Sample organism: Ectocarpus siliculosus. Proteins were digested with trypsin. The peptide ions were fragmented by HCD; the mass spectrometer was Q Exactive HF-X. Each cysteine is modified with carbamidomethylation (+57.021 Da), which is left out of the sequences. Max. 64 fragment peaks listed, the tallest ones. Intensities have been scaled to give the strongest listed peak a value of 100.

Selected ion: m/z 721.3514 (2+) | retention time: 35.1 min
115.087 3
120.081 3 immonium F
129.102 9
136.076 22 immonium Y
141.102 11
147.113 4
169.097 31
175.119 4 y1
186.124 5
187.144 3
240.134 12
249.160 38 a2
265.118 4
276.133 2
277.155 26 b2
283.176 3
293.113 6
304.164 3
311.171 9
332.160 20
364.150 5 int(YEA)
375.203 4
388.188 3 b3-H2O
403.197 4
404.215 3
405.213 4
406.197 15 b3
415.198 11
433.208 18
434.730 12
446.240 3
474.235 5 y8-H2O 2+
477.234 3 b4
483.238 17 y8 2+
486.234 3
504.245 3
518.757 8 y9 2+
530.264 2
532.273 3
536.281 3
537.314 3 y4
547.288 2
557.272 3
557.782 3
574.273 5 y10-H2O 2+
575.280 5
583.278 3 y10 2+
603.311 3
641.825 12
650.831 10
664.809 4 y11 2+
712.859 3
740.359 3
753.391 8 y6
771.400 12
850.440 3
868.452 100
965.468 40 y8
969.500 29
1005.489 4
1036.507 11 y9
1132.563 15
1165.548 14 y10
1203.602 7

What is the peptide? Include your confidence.
- LYEAPDSESKFR | very high, 99%

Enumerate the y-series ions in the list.
y1, y4, y6, y8, y9, y10 and y11.

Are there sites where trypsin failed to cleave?
1 missed, following K10.

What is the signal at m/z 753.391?
What appears at m/z 753.391 is y6, namely the last 6 residues (SESKFR), charge 1+.

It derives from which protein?
Uncharacterized protein (Esi_0103_0021, D8LCE7), residues 82 to 93.